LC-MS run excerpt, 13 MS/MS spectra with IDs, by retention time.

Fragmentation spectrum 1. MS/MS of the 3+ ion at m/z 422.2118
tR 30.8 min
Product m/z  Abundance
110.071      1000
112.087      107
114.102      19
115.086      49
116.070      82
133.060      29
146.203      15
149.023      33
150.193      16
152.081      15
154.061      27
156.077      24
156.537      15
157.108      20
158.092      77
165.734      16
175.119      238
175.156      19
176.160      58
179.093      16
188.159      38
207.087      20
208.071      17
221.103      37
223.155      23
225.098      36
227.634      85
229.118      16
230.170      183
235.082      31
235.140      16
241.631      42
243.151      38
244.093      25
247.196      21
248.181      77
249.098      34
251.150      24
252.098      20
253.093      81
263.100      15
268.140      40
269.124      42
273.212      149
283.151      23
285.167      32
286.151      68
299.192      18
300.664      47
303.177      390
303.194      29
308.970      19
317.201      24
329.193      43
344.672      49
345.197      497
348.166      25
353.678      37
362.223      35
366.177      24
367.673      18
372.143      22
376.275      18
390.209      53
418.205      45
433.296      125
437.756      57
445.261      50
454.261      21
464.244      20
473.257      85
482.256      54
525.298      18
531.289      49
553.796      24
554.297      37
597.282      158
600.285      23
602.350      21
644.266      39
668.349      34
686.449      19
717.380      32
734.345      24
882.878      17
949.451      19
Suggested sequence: [TMT6plex]-N[Deamidated]HDHLDQR, 0.99
Explained intensity: 61%
Source protein: Plexin-A1 (PLXNA1, Q9UIW2)
Residues: 1659-1666
Neutral mass: 1263.614 Da
Annotation: 110.07 is immonium H, 345.20 is b1, 303.18 is y2, 175.12 is y1, 230.17 is intact tag, 597.28 is b3, 112.09 is immonium R-NH3, 253.09 is internal HD, 158.09 is y1-NH3, 286.15 is y2-NH3, 482.26 is b2, 531.29 is y4, 418.21 is y3, 241.63 is b2++, 225.10 is internal HD-CO, 668.35 is y5, 285.17 is y2-H2O, 244.09 is internal DQ, 734.35 is b4, 366.18 is internal DHL, 251.15 is internal HL, 317.20 is a1, 223.16 is internal HL-CO, 454.26 is a2, 157.11 is y1-H2O, 464.24 is b2-H2O, 367.67 is b4++, 229.12 is internal LD

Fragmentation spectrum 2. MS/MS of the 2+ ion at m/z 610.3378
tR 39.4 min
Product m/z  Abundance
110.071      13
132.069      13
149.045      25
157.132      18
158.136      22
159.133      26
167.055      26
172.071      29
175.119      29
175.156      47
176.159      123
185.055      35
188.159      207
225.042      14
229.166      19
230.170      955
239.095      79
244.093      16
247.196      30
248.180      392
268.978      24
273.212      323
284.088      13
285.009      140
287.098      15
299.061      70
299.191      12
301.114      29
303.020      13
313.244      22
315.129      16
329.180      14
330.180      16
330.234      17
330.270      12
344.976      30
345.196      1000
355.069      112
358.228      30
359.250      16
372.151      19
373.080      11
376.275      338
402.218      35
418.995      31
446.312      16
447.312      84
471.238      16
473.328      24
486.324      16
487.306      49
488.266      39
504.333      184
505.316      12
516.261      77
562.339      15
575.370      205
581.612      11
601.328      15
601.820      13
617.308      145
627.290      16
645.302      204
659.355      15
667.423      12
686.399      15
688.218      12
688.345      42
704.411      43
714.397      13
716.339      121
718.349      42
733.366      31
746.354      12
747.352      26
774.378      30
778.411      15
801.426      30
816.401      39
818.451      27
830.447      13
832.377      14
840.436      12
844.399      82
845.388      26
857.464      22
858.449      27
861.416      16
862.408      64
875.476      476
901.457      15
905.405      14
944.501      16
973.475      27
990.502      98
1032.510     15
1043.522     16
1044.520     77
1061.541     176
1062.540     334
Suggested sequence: [TMT6plex]-N[Deamidated]GNEAQK[TMT6plex], 0.99
Explained intensity: 56%
Source protein: Isovaleryl-CoA dehydrogenase, mitochondrial (IVD, P26440)
Residues: 143-149
Neutral mass: 1218.661 Da
Annotation: 345.20 is b1, 230.17 is intact tag, 875.48 is y6, 376.28 is y1, 575.37 is y3, 645.30 is b4, 504.33 is y2, 617.31 is a4, 716.34 is b5, 844.40 is b6, 516.26 is b3, 487.31 is y2-NH3, 704.41 is y4, 688.35 is a5, 816.40 is a6, 488.27 is a3, 402.22 is b2, 801.43 is y5-NH3, 301.11 is internal GNE, 818.45 is y5, 858.45 is y6-NH3, 857.46 is y6-H2O, 372.15 is internal GNEA, 315.13 is internal NEA, 627.29 is b4-H2O, 359.25 is y1-NH3, 486.32 is y2-H2O, 686.40 is y4-H2O, 601.33 is p-H2O++, 601.82 is p-NH3++

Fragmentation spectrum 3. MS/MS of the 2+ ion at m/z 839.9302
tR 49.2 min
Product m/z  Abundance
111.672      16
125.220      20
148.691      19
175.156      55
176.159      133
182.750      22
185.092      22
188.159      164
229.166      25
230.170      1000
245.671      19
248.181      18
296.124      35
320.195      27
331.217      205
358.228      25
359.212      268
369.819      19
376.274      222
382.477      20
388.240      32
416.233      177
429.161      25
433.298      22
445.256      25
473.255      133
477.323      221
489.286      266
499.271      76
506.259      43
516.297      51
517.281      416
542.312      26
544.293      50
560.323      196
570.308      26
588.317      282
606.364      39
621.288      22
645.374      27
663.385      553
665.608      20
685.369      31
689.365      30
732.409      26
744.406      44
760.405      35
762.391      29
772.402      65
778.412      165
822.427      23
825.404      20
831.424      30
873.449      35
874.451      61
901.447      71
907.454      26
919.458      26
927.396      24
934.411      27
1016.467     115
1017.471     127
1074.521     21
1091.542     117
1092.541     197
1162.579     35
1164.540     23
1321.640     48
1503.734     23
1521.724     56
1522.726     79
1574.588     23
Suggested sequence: [TMT6plex]-EGTAPSEN[Deamidated]GETK[TMT6plex], 0.99
Explained intensity: 74%
Source protein: High mobility group nucleosome-binding domain-containing protein 3 (HMGN3, Q15651)
Residues: 73-84
Neutral mass: 1677.846 Da
Annotation: 230.17 is intact tag, 663.39 is y4, 517.28 is b3, 588.32 is b4, 359.21 is b1, 489.29 is a3, 376.27 is y1, 477.32 is y2, 331.22 is a1, 560.32 is a4, 416.23 is b2, 778.41 is y5, 1017.47 is b8 13C, 1091.54 is y8, 1016.47 is b8, 499.27 is b3-H2O, 901.45 is b7, 772.40 is b6, 744.41 is a6, 606.36 is y3, 1162.58 is y9, 873.45 is a7, 760.41 is y5-H2O, 388.24 is a2, 685.37 is b5, 645.37 is y4-H2O, 907.45 is y6, 570.31 is b4-H2O, 429.16 is internal PSEN[Deamidated], 185.09 is internal PS, 1074.52 is y8-NH3

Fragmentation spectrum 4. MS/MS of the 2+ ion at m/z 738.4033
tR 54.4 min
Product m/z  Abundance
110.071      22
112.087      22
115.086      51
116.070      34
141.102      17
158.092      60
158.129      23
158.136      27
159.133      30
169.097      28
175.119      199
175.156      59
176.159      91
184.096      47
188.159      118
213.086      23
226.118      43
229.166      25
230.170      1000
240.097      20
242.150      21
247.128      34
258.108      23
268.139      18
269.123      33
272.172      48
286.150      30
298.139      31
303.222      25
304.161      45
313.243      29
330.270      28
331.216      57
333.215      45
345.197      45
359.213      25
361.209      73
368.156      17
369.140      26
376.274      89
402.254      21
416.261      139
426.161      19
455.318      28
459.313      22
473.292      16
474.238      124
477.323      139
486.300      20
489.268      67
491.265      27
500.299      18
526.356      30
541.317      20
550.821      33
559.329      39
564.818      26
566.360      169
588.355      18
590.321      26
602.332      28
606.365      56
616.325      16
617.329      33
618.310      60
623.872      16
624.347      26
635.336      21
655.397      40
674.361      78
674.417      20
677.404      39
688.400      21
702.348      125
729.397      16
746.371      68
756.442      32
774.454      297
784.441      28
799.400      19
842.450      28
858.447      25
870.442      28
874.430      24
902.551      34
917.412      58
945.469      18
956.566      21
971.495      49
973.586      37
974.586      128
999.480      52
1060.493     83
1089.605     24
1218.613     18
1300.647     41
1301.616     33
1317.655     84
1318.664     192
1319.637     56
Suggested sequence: [TMT6plex]-EDK[Succinyl]PAETK[TMT6plex], 0.90
Explained intensity: 38%
Source protein: LIM domain and actin-binding protein 1 (LIMA1, Q9UHB6)
Residues: 519-526
Neutral mass: 1474.792 Da
Annotation: 230.17 is intact tag, 774.45 is y5, 477.32 is y2, 702.35 is b3, 474.24 is b2, 376.27 is y1, 331.22 is a1, 606.37 is y3, 999.48 is b6, 677.40 is y4, 756.44 is y5-H2O, 298.14 is internal PAE, 870.44 is b5, 359.21 is b1, 459.31 is y2-H2O, 799.40 is b4, 588.36 is y3-H2O, 729.40 is p-H2O++

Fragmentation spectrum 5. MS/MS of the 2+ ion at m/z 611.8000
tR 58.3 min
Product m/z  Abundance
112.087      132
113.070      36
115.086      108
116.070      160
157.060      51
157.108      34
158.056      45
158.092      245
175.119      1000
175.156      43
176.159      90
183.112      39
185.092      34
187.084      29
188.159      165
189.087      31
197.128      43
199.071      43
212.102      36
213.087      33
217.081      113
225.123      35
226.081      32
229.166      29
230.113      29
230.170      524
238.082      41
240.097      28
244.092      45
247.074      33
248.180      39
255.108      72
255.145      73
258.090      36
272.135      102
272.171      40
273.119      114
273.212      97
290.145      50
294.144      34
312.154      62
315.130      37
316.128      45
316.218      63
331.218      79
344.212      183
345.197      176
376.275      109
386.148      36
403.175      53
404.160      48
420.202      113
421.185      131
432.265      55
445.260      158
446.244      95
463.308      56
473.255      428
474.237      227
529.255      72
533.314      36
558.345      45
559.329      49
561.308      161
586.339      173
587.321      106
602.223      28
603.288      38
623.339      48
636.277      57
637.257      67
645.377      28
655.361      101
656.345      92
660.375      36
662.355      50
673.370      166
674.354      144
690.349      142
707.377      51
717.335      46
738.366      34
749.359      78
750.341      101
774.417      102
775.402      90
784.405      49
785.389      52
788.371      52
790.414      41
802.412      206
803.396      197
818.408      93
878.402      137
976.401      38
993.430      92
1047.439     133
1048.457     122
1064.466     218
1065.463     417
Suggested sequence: [TMT6plex]-NEISEMN[Deamidated]R, 0.98
Explained intensity: 44%
Source protein: Keratin, type II cytoskeletal 7 (KRT7, P08729)
Residues: 306-313
Neutral mass: 1221.585 Da
Annotation: 175.12 is y1, 230.17 is intact tag, 473.26 is b2, 158.09 is y1-NH3, 802.41 is b5, 344.21 is b1, 586.34 is b3, 673.37 is b4, 445.26 is a2, 112.09 is immonium R-NH3, 421.19 is y3, 273.12 is y2-NH3, 272.14 is y2-H2O, 774.42 is a5, 750.34 is y6, 655.36 is b4-H2O, 656.35 is b4-NH3, 637.26 is y5, 316.22 is a1, 403.18 is y3-H2O, 785.39 is b5-NH3, 290.15 is y2, 784.41 is b5-H2O, 404.16 is y3-NH3, 558.35 is a3, 603.29 is p-NH3++, 157.11 is y1-H2O, 645.38 is a4

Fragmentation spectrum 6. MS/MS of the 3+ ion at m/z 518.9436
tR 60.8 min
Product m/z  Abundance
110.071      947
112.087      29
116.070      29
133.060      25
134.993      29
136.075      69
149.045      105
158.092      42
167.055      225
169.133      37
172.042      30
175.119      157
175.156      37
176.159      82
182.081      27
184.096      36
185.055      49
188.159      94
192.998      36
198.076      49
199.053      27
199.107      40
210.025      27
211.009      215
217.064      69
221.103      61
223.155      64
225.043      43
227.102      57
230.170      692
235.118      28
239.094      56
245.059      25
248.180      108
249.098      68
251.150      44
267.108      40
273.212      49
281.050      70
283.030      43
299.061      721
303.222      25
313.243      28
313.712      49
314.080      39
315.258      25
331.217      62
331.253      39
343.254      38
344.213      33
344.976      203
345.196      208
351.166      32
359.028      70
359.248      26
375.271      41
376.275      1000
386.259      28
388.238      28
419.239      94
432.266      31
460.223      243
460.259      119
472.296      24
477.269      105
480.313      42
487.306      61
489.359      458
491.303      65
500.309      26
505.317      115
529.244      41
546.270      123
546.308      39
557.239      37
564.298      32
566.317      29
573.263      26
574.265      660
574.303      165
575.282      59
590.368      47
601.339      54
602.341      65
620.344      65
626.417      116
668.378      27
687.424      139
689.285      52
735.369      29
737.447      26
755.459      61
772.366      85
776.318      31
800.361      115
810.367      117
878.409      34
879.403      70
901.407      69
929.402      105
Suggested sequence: [TMT6plex]-N[Deamidated]DNPEEHLK[TMT6plex], 0.99
Explained intensity: 48%
Source protein: Transport and Golgi organization protein 1 homolog (MIA3, Q5JRA6)
Residues: 855-863
Neutral mass: 1553.809 Da
Annotation: 376.28 is y1, 110.07 is immonium H, 230.17 is intact tag, 574.27 is b3, 489.36 is y2, 460.22 is b2, 345.20 is b1, 546.27 is a3, 626.42 is y3, 800.36 is b5, 929.40 is b6, 772.37 is a5, 901.41 is a6, 755.46 is y4, 313.71 is y3++, 557.24 is b3-NH3, 359.25 is y1-NH3, 737.45 is y4-H2O

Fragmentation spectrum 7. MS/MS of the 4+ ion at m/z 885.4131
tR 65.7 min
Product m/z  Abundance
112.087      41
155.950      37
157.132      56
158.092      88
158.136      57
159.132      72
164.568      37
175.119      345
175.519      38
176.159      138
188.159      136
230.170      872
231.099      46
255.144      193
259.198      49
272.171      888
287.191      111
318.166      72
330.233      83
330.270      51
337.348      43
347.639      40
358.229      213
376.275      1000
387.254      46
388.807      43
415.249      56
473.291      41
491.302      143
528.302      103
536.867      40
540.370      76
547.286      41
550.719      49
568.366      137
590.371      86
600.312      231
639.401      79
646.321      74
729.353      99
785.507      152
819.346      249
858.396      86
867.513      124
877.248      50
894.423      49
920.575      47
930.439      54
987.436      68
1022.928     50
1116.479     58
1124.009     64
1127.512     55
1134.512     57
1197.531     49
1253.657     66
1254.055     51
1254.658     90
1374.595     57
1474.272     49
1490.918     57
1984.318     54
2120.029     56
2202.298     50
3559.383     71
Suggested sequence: [TMT6plex]-GQC[Carbamidomethyl]EDK[TMT6plex]DEEEK[TMT6plex]EEQEEEEGAAEPR with an M+1 precursor, 0.99
Explained intensity: 47%
Source protein: Calpain-15 (CAPN15, O75808)
Residues: 121-144
Neutral mass: 3537.623 Da (M+1 peak)
Annotation: 272.17 is y2, 230.17 is intact tag, 175.12 is y1, 819.35 is b5, 600.31 is y6, 255.14 is y2-NH3, 287.19 is b1, 729.35 is y7, 158.09 is y1-NH3, 858.40 is y8, 646.32 is b7++, 987.44 is y9, 1124.01 is y17++, 1116.48 is y10, 415.25 is b2, 930.44 is y14++, 259.20 is a1, 387.25 is a2, 112.09 is immonium R-NH3, 547.29 is a3

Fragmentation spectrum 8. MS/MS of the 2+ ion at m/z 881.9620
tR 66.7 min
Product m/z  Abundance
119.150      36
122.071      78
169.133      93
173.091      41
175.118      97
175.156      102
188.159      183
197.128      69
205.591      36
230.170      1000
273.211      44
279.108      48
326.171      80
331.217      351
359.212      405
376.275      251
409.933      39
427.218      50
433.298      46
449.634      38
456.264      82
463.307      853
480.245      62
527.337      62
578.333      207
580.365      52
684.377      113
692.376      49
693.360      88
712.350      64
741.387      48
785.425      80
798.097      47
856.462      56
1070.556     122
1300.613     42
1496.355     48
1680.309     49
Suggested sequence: [TMT6plex]-EPVETAVDN[Deamidated]N[Deamidated]SK[TMT6plex], 0.98
Explained intensity: 78%
Source protein: Anamorsin (CIAPIN1, Q6FI81)
Residues: 97-108
Neutral mass: 1761.909 Da
Annotation: 230.17 is intact tag, 463.31 is y2, 359.21 is b1, 331.22 is a1, 376.28 is y1, 578.33 is y3, 1070.56 is b8, 684.38 is b4, 169.13 is internal PV-CO, 693.36 is y4, 456.26 is b2, 326.17 is internal PVE, 785.43 is b5, 197.13 is internal PV, 527.34 is a3, 856.46 is b6, 427.22 is internal PVET, 1300.61 is b10, 173.09 is internal TA

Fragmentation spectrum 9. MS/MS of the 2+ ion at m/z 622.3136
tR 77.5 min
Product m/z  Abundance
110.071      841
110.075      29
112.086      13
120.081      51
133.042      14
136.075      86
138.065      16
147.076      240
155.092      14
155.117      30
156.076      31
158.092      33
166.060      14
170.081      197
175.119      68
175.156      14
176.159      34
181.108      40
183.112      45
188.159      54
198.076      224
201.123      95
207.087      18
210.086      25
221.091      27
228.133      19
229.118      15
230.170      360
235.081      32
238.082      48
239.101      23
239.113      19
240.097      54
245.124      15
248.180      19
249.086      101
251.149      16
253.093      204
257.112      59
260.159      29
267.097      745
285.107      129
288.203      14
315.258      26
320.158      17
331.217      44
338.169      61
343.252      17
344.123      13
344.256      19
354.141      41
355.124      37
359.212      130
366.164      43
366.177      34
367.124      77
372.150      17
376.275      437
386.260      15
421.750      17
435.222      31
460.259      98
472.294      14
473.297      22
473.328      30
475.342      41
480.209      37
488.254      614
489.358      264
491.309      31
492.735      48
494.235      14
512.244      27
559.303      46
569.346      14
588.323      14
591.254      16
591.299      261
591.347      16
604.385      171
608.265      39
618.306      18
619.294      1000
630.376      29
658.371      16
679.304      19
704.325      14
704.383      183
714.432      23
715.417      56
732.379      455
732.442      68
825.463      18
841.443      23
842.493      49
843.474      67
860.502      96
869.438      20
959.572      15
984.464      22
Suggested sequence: [TMT6plex]-EEMIHN[Deamidated]LQ, 0.98
Explained intensity: 52%
Source protein: 26S proteasome non-ATPase regulatory subunit 12 (PSMD12, O00232)
Residues: 449-456
Neutral mass: 1242.613 Da
Annotation: 619.29 is b3, 110.07 is immonium H, 488.25 is b2, 732.38 is b4, 230.17 is intact tag, 591.30 is a3, 147.08 is y1, 253.09 is internal HN[Deamidated], 704.38 is a4, 359.21 is b1, 460.26 is a2, 201.12 is internal N[Deamidated]L-CO, 492.74 is b6++, 331.22 is a1, 366.18 is internal IHN[Deamidated], 435.22 is b5++, 260.16 is y2, 512.24 is y4, 841.44 is a5, 984.46 is b6, 869.44 is b5, 251.15 is internal IH, 229.12 is internal N[Deamidated]L, 494.24 is y4-H2O

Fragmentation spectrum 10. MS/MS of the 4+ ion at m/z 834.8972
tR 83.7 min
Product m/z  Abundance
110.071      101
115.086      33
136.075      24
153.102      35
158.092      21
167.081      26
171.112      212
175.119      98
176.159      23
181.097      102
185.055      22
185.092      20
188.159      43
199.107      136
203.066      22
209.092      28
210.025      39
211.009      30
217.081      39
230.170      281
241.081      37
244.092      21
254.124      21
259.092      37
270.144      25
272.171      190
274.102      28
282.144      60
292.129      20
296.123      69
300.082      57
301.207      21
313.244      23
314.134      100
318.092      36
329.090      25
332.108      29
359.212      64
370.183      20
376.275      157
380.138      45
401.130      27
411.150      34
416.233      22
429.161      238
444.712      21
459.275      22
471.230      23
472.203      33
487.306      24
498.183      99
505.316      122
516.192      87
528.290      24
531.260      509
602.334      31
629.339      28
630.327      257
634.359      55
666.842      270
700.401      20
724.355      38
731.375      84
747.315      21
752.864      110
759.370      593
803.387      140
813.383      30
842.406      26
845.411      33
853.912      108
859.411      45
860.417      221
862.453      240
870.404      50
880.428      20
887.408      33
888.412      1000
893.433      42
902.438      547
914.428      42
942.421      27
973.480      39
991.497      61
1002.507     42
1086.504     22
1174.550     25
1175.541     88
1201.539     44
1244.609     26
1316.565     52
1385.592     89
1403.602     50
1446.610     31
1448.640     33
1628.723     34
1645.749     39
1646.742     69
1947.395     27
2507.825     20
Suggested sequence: [TMT6plex]-EGDVEEPTDDSLP[Oxidation]TTGDAGGREPMEEK[TMT6plex] with an M+1 precursor, 0.99
Explained intensity: 70%
Source protein: General transcription factor 3C polypeptide 4 (GTF3C4, Q9UKN8)
Residues: 642-668
Neutral mass: 3335.560 Da (M+1 peak)
Annotation: 888.41 is b6, 759.37 is b5, 531.26 is b3, 230.17 is intact tag, 666.84 is y10++, 630.33 is b4, 862.45 is y5, 429.16 is internal PTDD, 860.42 is a6, 171.11 is internal PT-CO, 376.28 is y1, 803.39 is y13++, 199.11 is internal PT, 505.32 is y2, 752.86 is y12++, 853.91 is y14++, 181.10 is internal PT-H2O, 314.13 is internal PTD, 1385.59 is b11-H2O, 516.19 is internal PTDDS, 731.38 is a5, 296.12 is internal PTD-H2O, 359.21 is b1, 991.50 is y6, 300.08 is internal DDS-H2O, 634.36 is y3, 1316.57 is b10, 870.40 is b6-H2O, 1403.60 is b11, 1201.54 is b9, 217.08 is internal TD, 973.48 is y6-H2O, 724.36 is y11++, 241.08 is internal EE-H2O, 259.09 is internal EE, 318.09 is internal DDS, 602.33 is a4, 332.11 is internal TDD, 274.10 is internal TGD, 1244.61 is y9-NH3, 487.31 is y2-H2O, 416.23 is b2, 1086.50 is b8, 203.07 is internal DS, 185.06 is internal DS-H2O, 244.09 is internal GDA

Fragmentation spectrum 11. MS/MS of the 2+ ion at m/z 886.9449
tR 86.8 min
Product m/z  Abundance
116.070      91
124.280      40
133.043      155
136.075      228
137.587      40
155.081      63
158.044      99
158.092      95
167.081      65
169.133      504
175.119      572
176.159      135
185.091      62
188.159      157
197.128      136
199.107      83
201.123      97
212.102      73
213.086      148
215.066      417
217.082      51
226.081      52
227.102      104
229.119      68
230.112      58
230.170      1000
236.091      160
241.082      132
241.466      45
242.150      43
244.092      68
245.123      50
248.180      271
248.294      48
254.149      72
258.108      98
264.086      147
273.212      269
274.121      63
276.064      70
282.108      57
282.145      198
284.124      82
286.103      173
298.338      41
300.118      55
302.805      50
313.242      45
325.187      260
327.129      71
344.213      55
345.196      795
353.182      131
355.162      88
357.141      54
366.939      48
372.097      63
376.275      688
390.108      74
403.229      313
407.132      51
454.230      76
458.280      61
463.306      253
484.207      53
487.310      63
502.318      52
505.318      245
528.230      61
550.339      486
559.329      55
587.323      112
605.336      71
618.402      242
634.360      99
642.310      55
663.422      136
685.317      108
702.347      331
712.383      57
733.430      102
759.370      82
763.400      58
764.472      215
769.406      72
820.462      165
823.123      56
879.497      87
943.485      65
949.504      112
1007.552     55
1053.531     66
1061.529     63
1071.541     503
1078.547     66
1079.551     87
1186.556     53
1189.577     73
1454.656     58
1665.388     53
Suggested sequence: [TMT6plex]-N[Deamidated]LEN[Deamidated]GALQPSDLDR, 0.99
Explained intensity: 32%
Source protein: Serine/threonine-protein kinase 24 (STK24, Q9Y6E0)
Residues: 348-361
Neutral mass: 1771.875 Da
Annotation: 230.17 is intact tag, 345.20 is b1, 175.12 is y1, 1071.54 is b8, 702.35 is b4, 403.23 is y3, 587.32 is b3, 685.32 is b4-NH3, 158.09 is y1-NH3, 759.37 is b5, 244.09 is internal N[Deamidated]GA, 1053.53 is b8-H2O, 943.49 is b7, 528.23 is internal PSDLD, 458.28 is b2, 282.11 is internal PSD-H2O, 559.33 is a3, 300.12 is internal PSD, 1186.56 is y11, 242.15 is internal GAL

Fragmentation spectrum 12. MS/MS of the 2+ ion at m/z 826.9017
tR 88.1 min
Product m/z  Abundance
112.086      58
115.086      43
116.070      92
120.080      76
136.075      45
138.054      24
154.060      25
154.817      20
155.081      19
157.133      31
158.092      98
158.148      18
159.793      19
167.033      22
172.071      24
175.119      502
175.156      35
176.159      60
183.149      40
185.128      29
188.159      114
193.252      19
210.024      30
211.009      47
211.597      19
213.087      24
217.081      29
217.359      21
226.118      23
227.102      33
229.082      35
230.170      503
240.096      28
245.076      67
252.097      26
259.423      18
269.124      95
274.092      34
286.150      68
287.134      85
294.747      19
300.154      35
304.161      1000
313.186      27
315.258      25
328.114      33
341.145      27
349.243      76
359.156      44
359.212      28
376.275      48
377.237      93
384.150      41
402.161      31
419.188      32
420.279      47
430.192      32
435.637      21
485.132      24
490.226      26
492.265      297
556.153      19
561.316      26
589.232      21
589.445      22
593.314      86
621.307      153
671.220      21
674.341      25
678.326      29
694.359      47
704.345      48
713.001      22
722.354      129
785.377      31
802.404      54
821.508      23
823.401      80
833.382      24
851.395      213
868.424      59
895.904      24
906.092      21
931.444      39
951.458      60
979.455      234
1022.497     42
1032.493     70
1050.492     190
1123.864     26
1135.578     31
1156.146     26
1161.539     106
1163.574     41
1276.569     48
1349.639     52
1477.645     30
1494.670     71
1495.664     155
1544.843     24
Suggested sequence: [TMT6plex]-FDETEQALAN[Deamidated]ER, 0.99
Explained intensity: 72%
Source protein: Probable ATP-dependent RNA helicase DDX46 (DDX46, Q7L014)
Residues: 780-791
Neutral mass: 1651.789 Da
Annotation: 304.16 is y2, 230.17 is intact tag, 175.12 is y1, 492.27 is b2, 979.46 is b6, 851.40 is b5, 1050.49 is b7, 621.31 is b3, 722.35 is b4, 1161.54 is y10, 158.09 is y1-NH3, 377.24 is b1, 593.31 is a3, 287.13 is y2-NH3, 823.40 is a5, 349.24 is a1, 120.08 is immonium F, 1032.49 is y9, 286.15 is y2-H2O, 245.08 is internal DE, 951.46 is a6, 112.09 is immonium R-NH3, 802.40 is y7, 1349.64 is b10, 704.35 is b4-H2O, 1276.57 is y11, 694.36 is a4, 359.16 is internal TEQ, 1022.50 is a7, 1163.57 is b8, 931.44 is y8, 300.15 is internal LAN[Deamidated], 430.19 is internal TEQA, 419.19 is y3, 785.38 is y7-NH3, 402.16 is y3-NH3, 157.13 is internal AL-CO, 1135.58 is a8, 217.08 is internal DE-CO, 185.13 is internal AL, 313.19 is internal QAL, 341.15 is internal TEQ-H2O, 490.23 is y4, 674.34 is y6, 833.38 is b5-H2O

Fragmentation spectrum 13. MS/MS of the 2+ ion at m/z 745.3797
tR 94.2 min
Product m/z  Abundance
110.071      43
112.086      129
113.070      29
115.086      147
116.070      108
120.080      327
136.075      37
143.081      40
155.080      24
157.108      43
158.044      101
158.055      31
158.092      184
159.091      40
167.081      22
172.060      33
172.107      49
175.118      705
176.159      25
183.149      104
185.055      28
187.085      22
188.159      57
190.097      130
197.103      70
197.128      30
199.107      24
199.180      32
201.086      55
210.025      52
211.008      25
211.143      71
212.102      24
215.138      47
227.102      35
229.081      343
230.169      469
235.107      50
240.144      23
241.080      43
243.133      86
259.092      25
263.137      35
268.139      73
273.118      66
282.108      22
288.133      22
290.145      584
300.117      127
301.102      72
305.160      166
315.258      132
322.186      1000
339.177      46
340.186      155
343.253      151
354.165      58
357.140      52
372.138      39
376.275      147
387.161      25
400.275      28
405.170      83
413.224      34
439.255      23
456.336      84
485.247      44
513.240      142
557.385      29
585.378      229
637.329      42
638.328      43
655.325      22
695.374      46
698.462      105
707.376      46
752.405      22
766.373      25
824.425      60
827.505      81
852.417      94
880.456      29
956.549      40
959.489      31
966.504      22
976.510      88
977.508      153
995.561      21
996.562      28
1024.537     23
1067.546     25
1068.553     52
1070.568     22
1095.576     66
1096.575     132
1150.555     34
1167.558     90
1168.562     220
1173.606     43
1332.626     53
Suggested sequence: [TMT6plex]-ILELEEEN[Deamidated]DR, 0.99
Explained intensity: 33%
Source protein: Golgin subfamily B member 1 (GOLGB1, Q14789)
Residues: 1689-1698
Neutral mass: 1488.745 Da
Annotation: 175.12 is y1, 290.15 is y2, 230.17 is intact tag, 585.38 is b3, 158.09 is y1-NH3, 343.25 is b1, 315.26 is a1, 112.09 is immonium R-NH3, 698.46 is b4, 456.34 is b2, 405.17 is y3, 827.51 is b5, 273.12 is y2-NH3, 157.11 is y1-H2O, 956.55 is b6, 557.39 is a3, 387.16 is y3-H2O

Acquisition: The sample under study is from Homo sapiens. Proteins were proteolysed with trypsin. The peptides were measured on Q Exactive.